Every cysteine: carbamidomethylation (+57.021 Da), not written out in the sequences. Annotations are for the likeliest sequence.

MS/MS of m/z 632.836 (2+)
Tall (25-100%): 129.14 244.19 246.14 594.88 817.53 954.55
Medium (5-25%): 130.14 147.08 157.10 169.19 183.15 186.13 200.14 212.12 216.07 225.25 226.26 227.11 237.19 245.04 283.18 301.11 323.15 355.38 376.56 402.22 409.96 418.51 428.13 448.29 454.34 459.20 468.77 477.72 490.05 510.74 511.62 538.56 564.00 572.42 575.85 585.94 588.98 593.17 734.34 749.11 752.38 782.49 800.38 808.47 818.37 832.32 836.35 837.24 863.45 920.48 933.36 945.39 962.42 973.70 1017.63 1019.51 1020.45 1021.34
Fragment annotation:
129.14: y1-H2O
147.08: y1
212.12: b3
246.14: y2
283.18: a4
402.22: y4
448.29: b5
575.85: y11++
734.34: b8
800.38: y8-NH3
817.53: y8
818.37: y8 iso1
863.45: b9
920.48: b10
954.55: y9
1019.51: b11
1020.45: b11 iso1
Shortlist:
1) GGPVHSQAEGVVK (confidence 0.99)
Monoisotopic mass: 1263.6571 Da
Share of listed intensity explained: 30%
Cleavages seen: 9 of 12
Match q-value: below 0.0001
From protein: Anion-transporting ATPase (MSMEI_6033, I7FME3)
Observed mass: 1263.657 Da
Residues whose order the peaks leave open: S6-A8

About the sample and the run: In terms of species, the sample is from Mycolicibacterium smegmatis. Conditions of this sample: material: whole cells; medium: Middlebrook 7H9; time: mid-exponential phase (OD600 0.8); genotype: nagA deletion mutant. Proteolysis: trypsin. Instrument of acquisition: Orbitrap Fusion. MS2 resolution: low (0.5 m/z tolerance).